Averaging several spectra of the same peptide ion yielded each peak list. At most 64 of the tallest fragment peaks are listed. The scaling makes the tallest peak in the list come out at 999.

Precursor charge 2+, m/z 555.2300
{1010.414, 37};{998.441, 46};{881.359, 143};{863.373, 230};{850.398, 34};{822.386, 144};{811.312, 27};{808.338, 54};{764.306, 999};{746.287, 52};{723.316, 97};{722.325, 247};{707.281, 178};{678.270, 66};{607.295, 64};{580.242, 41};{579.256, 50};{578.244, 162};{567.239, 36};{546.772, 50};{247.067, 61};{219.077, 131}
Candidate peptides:
1. DMVGESSNDR, very likely
Calculated mass: 1108.4455 Da | Stretches of unproven order: D1-M2, S6-R10
Assignments: [(219.077, "a2"), (247.067, "b2"), (578.244, "y5"), (579.256, "y5 isotope"), (707.281, "y6"), (746.287, "y7-H2O"), (764.306, "y7"), (863.373, "y8")]

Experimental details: The material is from Zea mays. Ions fragmented via CID.